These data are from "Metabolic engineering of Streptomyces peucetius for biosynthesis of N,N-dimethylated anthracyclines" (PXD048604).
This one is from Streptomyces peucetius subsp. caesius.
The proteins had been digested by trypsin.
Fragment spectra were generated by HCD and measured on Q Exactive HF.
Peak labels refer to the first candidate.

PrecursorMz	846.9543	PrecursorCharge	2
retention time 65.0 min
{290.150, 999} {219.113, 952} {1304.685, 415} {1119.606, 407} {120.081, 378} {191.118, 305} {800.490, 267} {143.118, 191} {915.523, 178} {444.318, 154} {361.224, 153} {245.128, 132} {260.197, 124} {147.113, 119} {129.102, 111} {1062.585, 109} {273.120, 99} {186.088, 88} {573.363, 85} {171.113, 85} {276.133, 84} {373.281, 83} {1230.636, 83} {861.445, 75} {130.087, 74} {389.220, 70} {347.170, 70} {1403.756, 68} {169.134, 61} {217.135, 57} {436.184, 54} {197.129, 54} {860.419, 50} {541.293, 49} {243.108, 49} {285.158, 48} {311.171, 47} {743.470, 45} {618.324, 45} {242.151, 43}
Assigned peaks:
290.150: b(3)
219.113: b(2)
1304.685: y(13)
1119.606: y(11)
120.081: immonium F
191.118: a(2)
800.490: y(8)
143.118: internal AV-CO
915.523: y(9)
444.318: y(4)
361.224: a(4)
260.197: y(2)
147.113: y(1)
129.102: y(1)-H2O
1062.585: y(10)
186.088: internal GQ
573.363: y(5)
171.113: internal AV
373.281: y(3)
1230.636: y(12)-NH3
130.087: y(1)-NH3
389.220: b(4)
1403.756: y(14)
243.108: internal GQG
285.158: internal VGQ
743.470: y(7)
242.151: internal AAV
Candidate: FAAVGQGFDGGLEALLK
P(correct): 99%
Formula: C78H121N19O23
Monoisotopic mass: 1691.8883 Da
Precursor error: +3.4 ppm
Bonds covered: 13 of 16
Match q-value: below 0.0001
Taxon: Streptomyces peucetius
Order taken from the database: F1-A2, G5-Q6, G11-L12